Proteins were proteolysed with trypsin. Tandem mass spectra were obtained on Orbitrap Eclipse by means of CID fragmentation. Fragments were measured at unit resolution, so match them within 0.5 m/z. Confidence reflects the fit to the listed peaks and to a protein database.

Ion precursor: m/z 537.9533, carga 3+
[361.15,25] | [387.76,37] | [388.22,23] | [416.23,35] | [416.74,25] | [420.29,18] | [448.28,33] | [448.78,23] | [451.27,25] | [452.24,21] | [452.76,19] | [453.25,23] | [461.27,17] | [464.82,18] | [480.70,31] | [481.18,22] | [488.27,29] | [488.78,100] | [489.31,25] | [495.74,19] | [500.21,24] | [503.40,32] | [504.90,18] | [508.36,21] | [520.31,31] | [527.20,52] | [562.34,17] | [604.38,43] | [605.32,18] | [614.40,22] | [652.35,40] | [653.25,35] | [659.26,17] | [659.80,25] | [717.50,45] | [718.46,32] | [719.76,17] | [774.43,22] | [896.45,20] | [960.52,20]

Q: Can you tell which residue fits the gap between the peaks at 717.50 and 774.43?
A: Observed difference: 56.93. Matching residue: glycine (G). Residue mass: 57.02.

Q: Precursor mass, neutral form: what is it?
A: 1610.838 Da, where the mass equals 3 times (m/z − 1.00728).

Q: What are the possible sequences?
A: [+304.2071]-ALDIGGEYQWR
Confidence: very high

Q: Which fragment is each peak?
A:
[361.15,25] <y2+> | [387.76,37] <b5++> | [388.22,23] <?> | [416.23,35] <b6++> | [416.74,25] <?> | [420.29,18] <?> | [448.28,33] <y7++> | [448.78,23] <?> | [451.27,25] <?> | [452.24,21] <?> | [452.76,19] <?> | [453.25,23] <?> | [461.27,17] <a2+> | [464.82,18] <?> | [480.70,31] <b7++> | [481.18,22] <?> | [488.27,29] <?> | [488.78,100] <?> | [489.31,25] <y3+ or b2+> | [495.74,19] <?> | [500.21,24] <?> | [503.40,32] <?> | [504.90,18] <y8++> | [508.36,21] <?> | [520.31,31] <?> | [527.20,52] <?> | [562.34,17] <y9++ or b8++> | [604.38,43] <b3+> | [605.32,18] <b3+ M+1> | [614.40,22] <?> | [652.35,40] <y4+> | [653.25,35] <?> | [659.26,17] <?> | [659.80,25] <?> | [717.50,45] <b4+> | [718.46,32] <?> | [719.76,17] <?> | [774.43,22] <b5+> | [896.45,20] <?> | [960.52,20] <b7+>

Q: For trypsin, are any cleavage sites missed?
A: It has none.

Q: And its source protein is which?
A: Glutamate synthase [NADPH] large chain (KY5_2001c, A0A291Q5M9), residues 799 to 809.

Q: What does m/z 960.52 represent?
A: Ion b7+ is the peak at m/z 960.52: the first 7 residues (ALDIGGE), charge 1+.